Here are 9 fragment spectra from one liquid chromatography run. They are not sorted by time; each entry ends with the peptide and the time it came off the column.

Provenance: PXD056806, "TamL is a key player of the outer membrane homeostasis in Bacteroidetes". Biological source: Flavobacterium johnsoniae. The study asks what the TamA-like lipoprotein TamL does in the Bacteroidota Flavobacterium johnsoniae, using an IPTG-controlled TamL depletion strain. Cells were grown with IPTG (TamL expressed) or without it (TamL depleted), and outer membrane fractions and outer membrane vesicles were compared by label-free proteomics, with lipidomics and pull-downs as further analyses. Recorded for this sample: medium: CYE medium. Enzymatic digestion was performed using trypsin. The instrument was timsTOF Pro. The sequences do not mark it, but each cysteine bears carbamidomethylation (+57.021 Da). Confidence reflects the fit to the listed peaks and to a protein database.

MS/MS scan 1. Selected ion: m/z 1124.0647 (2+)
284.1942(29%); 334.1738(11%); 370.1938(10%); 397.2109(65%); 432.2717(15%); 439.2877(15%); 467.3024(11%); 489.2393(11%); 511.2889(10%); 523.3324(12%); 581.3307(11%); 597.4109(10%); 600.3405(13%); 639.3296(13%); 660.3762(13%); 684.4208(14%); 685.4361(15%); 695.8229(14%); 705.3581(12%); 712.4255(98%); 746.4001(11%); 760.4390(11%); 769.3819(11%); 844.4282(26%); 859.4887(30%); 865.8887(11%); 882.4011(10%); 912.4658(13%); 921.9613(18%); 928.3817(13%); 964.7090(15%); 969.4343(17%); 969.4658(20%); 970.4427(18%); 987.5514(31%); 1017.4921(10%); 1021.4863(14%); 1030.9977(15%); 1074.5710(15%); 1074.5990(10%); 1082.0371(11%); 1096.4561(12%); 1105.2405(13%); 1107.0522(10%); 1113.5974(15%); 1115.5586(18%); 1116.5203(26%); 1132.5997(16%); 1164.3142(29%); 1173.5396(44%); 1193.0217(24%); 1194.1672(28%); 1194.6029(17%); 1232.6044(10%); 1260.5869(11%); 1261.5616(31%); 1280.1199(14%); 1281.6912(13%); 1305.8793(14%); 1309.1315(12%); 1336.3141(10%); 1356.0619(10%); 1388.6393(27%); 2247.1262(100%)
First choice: AVILSDIFQSGFSNEELYSK
Certainty: 99%
Runners-up: nothing close
Assigned peaks:
2247.13 → parent
712.43 → b7
397.21 → y3
1173.54 → y10
987.55 → b9
859.49 → b8
284.19 → b3
1388.64 → y12
1116.52 → y9
969.47 → y8
1115.56 → parent-NH3^2
1113.60 → b11-H2O
1074.57 → b10
639.33 → y5
1260.59 → y11
581.33 → b6-H2O
882.40 → y15^2
RT: 79.3 min

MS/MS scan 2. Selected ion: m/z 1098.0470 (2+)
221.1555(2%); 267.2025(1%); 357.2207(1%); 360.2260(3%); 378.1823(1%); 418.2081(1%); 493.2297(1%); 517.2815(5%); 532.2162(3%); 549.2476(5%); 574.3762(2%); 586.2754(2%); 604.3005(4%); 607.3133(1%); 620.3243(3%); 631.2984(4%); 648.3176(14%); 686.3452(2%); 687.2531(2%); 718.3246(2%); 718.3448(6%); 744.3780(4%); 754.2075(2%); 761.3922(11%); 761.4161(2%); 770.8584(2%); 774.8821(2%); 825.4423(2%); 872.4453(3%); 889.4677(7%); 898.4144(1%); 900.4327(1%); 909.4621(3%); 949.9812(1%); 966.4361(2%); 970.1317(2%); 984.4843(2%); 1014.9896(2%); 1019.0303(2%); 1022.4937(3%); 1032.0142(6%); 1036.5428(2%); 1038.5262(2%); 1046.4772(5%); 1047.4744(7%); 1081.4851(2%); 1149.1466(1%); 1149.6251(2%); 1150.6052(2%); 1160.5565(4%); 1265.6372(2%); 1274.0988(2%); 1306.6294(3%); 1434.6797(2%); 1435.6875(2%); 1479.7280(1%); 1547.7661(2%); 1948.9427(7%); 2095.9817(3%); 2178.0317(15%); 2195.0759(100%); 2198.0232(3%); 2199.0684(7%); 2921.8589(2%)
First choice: VFMNGVIQFINDVNDEKVN
Certainty: 99%
Runners-up: nothing close
Assigned peaks:
2195.08 → parent
648.32 → b6
761.39 → b7
1948.94 → y17
889.47 → b8
718.34 → y6
1032.01 → b18^2
549.25 → b5
1046.48 → y9
604.30 → y5
744.38 → b7-NH3
631.30 → b6-NH3
360.23 → y3
909.46 → y16^2
532.22 → b5-NH3
620.32 → a6
1306.63 → y11
2095.98 → y18
872.45 → b8-NH3
1547.77 → y13
1149.63 → b10
1435.69 → y12+i
1036.54 → b9
1434.68 → y12
586.28 → y5-H2O
900.43 → y16-H2O^2
378.18 → b3
RT: 80.6 min

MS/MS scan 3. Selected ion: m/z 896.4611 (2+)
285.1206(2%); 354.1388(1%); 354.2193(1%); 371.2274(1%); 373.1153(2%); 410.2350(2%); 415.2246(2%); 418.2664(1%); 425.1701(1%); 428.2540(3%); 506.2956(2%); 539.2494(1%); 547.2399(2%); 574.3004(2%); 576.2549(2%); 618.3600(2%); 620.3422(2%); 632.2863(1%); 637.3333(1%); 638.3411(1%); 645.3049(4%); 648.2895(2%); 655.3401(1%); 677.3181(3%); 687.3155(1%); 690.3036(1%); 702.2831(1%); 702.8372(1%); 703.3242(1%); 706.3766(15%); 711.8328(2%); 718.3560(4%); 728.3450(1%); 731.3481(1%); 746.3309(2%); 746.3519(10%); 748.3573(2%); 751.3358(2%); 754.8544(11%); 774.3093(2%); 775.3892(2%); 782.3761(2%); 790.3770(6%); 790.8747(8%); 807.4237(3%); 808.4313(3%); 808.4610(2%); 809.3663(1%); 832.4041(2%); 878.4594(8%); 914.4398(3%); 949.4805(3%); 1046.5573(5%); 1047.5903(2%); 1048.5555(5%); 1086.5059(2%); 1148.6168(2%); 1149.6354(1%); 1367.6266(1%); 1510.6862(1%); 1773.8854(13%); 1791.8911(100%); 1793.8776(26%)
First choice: LVASGGCTPAATSNSGTLK
Certainty: 90%
Runners-up: nothing close
Assigned peaks:
1791.89 → parent
706.38 → y7
754.85 → y16^2
746.35 → b8
878.46 → y9
790.87 → y17^2+i
790.38 → y17^2
1046.56 → y11
718.36 → a8
645.30 → b7
808.43 → y8+i
807.42 → y8
914.44 → b10
428.25 → b5
949.48 → y10
746.33 → y16-NH3^2
1086.51 → b12
410.24 → b5-H2O
574.30 → y12^2
418.27 → y4
702.84 → y15-NH3^2
728.35 → b8-H2O
371.23 → b4
RT: 26.8 min

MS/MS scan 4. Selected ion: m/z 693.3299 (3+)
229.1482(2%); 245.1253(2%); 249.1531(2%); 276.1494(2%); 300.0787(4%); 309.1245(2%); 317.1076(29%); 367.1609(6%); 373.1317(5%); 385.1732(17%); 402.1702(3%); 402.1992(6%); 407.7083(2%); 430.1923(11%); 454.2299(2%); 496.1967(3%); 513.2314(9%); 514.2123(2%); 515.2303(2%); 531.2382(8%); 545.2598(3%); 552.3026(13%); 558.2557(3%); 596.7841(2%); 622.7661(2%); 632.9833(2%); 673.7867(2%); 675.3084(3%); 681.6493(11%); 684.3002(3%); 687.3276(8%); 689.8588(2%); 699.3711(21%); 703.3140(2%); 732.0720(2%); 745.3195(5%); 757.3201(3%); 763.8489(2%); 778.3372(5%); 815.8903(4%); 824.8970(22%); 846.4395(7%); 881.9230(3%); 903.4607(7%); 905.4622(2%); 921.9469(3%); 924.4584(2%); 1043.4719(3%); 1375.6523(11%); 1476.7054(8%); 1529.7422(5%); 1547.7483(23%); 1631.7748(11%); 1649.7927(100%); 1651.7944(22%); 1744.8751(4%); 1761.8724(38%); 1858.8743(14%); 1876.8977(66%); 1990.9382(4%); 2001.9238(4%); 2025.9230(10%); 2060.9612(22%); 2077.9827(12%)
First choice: SNDLTATKDDNGFFYIEK
Certainty: 99%
Runners-up: nothing close
Assigned peaks:
1876.90 → y16
1761.87 → y15
317.11 → b3
1547.75 → y13
824.90 → y14^2
699.37 → y5
1858.87 → y16-H2O
552.30 → y4
2077.98 → parent
1375.65 → y11
430.19 → b4
1631.77 → y14-NH3
513.23 → b5-H2O
531.24 → b5
1476.71 → y12
687.33 → parent-H2O^3
903.46 → y7
846.44 → y6
402.20 → a4
1529.74 → y13-H2O
300.08 → b3-NH3
815.89 → y14-H2O^2
1990.94 → y17
1043.47 → b10-H2O
558.26 → y9-NH3^2
515.23 → internal GFFY
514.21 → b5-NH3
763.85 → b14^2
RT: 60.6 min

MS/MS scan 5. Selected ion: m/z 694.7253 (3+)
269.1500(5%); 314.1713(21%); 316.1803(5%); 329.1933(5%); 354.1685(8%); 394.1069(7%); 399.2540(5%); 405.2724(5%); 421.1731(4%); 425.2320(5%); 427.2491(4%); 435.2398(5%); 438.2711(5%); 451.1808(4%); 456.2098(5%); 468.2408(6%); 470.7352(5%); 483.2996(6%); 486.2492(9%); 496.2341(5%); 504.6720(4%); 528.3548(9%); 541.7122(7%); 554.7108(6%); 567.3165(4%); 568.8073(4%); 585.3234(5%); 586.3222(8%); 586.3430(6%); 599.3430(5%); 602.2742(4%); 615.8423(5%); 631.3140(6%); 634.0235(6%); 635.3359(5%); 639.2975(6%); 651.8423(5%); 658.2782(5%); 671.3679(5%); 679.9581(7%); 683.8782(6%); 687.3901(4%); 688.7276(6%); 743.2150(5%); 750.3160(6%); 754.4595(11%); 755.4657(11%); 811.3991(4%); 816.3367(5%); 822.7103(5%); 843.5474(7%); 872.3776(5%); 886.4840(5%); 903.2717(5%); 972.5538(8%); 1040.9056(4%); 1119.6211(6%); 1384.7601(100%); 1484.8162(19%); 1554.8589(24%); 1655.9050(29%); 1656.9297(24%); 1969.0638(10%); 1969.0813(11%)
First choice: IAELTAVPGIFDTPEKPKR
Certainty: 99%
Runners-up: nothing close
Assigned peaks:
1384.76 → y12
1655.91 → y15
1554.86 → y14
314.17 → b3
1969.08 → y18
754.46 → y6
528.35 → y4
688.73 → parent-H2O^3
683.88 → y12-H2O^2
599.34 → b6
615.84 → y10^2
427.25 → b4
RT: 66.4 min

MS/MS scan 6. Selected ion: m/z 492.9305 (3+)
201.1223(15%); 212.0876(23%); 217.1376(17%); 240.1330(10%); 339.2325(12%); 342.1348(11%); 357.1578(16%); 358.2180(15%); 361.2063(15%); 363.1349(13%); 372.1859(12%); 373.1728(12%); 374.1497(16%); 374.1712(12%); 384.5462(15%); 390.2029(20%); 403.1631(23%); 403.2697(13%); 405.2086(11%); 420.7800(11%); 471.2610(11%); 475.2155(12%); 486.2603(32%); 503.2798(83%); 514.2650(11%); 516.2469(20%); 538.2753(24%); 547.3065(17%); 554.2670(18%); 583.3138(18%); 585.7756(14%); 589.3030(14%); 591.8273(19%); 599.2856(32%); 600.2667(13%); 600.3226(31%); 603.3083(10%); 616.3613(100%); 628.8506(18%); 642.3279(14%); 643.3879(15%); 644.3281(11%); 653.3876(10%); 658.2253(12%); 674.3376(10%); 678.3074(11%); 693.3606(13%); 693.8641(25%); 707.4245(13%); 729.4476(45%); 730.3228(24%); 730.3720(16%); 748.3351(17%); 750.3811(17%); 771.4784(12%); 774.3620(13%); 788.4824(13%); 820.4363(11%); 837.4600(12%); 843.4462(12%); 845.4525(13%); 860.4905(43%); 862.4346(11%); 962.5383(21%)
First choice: AMALETMLLLDQK
Certainty: 98%
Runners-up: nothing close
Assigned peaks:
616.36 → y5
503.28 → y4
729.45 → y6
860.49 → y7
599.29 → b6-H2O
486.26 → y4-NH3
730.32 → b7-H2O
516.25 → b5
628.85 → y11-H2O^2
748.34 → b7
372.19 → y3-H2O
373.17 → y3-NH3
RT: 77.3 min

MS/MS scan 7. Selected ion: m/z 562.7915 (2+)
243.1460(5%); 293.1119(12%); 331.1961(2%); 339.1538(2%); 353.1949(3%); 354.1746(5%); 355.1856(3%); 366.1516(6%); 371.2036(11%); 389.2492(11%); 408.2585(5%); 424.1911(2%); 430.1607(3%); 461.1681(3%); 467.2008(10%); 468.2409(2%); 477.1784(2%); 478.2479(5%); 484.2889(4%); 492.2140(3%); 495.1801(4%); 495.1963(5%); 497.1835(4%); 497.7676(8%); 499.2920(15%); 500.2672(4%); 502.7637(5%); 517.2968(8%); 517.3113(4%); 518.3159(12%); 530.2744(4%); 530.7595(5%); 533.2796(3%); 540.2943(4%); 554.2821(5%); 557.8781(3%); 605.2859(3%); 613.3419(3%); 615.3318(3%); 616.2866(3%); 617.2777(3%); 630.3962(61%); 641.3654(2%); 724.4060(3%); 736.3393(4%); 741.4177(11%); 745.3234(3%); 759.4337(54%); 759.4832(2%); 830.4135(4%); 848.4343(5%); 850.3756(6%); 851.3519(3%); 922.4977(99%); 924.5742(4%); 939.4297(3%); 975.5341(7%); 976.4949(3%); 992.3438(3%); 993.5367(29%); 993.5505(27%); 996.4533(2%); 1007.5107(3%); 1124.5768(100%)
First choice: MAYEIQNKK
Certainty: 99%
Runners-up: nothing close
Assigned peaks:
1124.58 → parent
922.50 → y7
630.40 → y5
759.43 → y6
993.54 → y8
293.11 → internal YE
389.25 → y3
741.42 → y6-H2O
371.20 → internal QNK
975.53 → y8-H2O
366.15 → b3
850.38 → b7
495.20 → b4
243.15 → internal NK
554.28 → parent-NH3^2
517.31 → y4
736.34 → b6
484.29 → internal IQNK
976.49 → y8-NH3
477.18 → b4-H2O
RT: 13.6 min

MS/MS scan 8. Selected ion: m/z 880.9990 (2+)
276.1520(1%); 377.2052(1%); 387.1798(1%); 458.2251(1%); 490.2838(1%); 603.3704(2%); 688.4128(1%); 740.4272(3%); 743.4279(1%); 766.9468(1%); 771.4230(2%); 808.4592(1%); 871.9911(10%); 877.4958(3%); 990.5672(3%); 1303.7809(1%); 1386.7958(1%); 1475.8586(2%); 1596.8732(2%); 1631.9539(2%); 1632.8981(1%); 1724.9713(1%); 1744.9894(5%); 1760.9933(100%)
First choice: EVGTASLLLHHLLTEK
Certainty: 99%
Runners-up: nothing close
Assigned peaks:
1760.99 → parent
871.99 → parent-H2O^2
740.43 → y6
990.57 → y8
877.50 → y7
1475.86 → y13
771.42 → b8
1631.95 → y15
1596.87 → b15-H2O
603.37 → y5
377.21 → y3
743.43 → b14^2
458.23 → b5
387.18 → b4
1303.78 → y11
490.28 → y4
276.15 → y2
766.95 → y14^2
RT: 72.4 min

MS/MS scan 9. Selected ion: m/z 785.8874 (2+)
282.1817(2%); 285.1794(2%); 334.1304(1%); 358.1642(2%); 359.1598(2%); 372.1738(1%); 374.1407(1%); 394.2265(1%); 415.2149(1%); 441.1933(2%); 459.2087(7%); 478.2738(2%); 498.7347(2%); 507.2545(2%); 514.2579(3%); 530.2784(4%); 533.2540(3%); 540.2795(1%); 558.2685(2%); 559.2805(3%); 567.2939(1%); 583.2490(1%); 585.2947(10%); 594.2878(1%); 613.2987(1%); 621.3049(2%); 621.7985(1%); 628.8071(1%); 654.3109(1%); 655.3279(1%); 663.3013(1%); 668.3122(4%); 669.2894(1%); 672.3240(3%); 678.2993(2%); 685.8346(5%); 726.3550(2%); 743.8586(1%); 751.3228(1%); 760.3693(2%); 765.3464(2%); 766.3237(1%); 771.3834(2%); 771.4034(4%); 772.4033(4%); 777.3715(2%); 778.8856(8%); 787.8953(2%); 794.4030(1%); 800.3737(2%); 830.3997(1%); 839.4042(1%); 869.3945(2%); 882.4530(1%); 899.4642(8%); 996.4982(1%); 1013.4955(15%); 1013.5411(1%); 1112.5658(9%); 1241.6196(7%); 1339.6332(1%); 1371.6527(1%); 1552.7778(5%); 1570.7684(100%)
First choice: SLEEVNQSVATEHK
Certainty: 99%
Runners-up: nothing close
Assigned peaks:
1570.77 → parent
1013.50 → y9
585.29 → y5
1112.57 → y10
899.46 → y8
459.21 → b4
1241.62 → y11
685.83 → y12^2
530.28 → a5
771.40 → y7
672.32 → b6
514.26 → y4
777.37 → parent-NH3^2
869.39 → b8-H2O
498.73 → y9-NH3^2
800.37 → b7
558.27 → b5
507.25 → y9^2
441.19 → b4-H2O
621.30 → y11^2
654.31 → b6-H2O
567.29 → y5-H2O
372.17 → internal LEE
RT: 21.7 min